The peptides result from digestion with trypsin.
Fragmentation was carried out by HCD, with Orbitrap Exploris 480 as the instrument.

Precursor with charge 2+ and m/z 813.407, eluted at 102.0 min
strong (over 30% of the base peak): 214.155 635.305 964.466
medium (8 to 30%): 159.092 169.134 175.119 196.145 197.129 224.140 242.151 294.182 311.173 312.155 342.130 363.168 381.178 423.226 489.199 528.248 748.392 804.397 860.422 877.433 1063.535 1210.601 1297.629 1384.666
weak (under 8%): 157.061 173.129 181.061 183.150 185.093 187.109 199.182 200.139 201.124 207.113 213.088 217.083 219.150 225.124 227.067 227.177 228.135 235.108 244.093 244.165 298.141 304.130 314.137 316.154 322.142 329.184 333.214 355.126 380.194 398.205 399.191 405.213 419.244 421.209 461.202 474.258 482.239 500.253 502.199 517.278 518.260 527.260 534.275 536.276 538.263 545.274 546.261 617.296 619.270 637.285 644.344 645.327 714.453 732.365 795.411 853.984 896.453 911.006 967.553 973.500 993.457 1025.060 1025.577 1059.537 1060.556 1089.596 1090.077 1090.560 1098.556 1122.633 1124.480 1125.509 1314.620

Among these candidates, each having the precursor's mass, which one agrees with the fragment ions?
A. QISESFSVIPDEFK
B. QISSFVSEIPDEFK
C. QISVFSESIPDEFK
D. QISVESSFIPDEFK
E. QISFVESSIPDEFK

B; QISSFVSEIPDEFK. b and y ions that find a matching peak: 8 for A, 12 for B, 9 for C, 8 for D and 8 for E.

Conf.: 0.99
Identified fragments:
- int(IS-CO), 173.129
- int(PD-CO), 185.093
- int(VS), 187.109
- int(IS), 201.124
- int(SF-CO), 207.113
- int(PD), 213.088
- a2, 214.155
- int(SE), 217.083
- b2-H2O, 224.140
- b2-NH3, 225.124
- int(SF), 235.108
- b2, 242.151
- y2, 294.182
- int(SSF-H2O), 304.130
- b3-H2O, 311.173
- b3-NH3, 312.155
- int(SSF), 322.142
- b3, 329.184
- int(PDE), 342.130
- b4-H2O, 398.205
- b4-NH3, 399.191
- y3-H2O, 405.213
- int(SSFV), 421.209
- y3, 423.226
- int(PDEF), 489.199
- b5-H2O, 545.274
- b5-NH3, 546.261
- y5-H2O, 617.296
- y5, 635.305
- b6-H2O, 644.344
- b6-NH3, 645.327
- b7-NH3, 732.365
- y6, 748.392
- prec-H2O 2+, 804.397
- b8-H2O, 860.422
- y7, 877.433
- y8, 964.466
- b9-H2O, 973.500
- y9, 1063.535
- y10, 1210.601
- y11, 1297.629
- b12-H2O, 1314.620
- y12, 1384.666